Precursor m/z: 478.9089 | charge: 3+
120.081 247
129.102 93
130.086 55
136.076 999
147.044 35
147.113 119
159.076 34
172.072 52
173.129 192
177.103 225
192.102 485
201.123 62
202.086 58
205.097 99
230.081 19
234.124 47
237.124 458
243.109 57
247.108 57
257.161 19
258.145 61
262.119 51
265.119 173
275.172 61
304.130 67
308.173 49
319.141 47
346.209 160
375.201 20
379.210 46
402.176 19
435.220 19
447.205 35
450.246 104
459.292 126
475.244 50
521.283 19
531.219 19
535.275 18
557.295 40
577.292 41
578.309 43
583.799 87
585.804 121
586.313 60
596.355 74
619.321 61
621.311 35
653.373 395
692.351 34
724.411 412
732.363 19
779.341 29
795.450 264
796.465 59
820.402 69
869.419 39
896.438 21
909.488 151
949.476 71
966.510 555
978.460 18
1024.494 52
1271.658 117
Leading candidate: YTGFGNAAGHLAQK, 0.99
Calculated monoisotopic mass: 1433.7052 Da
Explained intensity: 77%
Bond coverage: 13 of 13
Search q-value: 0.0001
Observed mass: 1433.705 Da
Residues whose order the peaks leave open: none
Marked peaks: Imm-Y = 136.076, y10 = 966.510, a2 = 237.124, y7 = 724.411, y6 = 653.373, y8 = 795.450, Imm-F = 120.081, GF-CO internal = 177.103, b2 = 265.119, y3 = 346.209, y9 = 909.488, y4 = 459.292, y12^2 = 585.804, y1 = 147.113, y13 = 1271.658, HLAQ internal = 450.246, GF internal = 205.097, y1-H2O = 129.102, y5 = 596.355, y10-NH3 = 949.476, b3-H2O = 304.130, y2 = 275.172, y2-NH3 = 258.145, GNA internal = 243.109, b2-H2O = 247.108, y1-NH3 = 130.086, GN internal = 172.072, GFG internal = 262.119, y10-NH3^2 = 475.244, GHL internal = 308.173, FGN internal = 319.141, AGHL internal = 379.210, y12-NH3^2 = 577.292, y11^2 = 557.295, TG internal = 159.076, y2-H2O = 257.161

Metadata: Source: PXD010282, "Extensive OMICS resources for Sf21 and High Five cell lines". Organisms in this study: Spodoptera frugiperda and Trichoplusia ni. Sample conditions: strain: High Five; material: cells; extract: tryptic peptides, high pH reversed-phase prefractionated; method: MaxQuant Andromeda peak list, HCD FTMS. Cleaved with trypsin. Where isotope peaks gave a fragment's charge, it was converted to its singly charged m/z.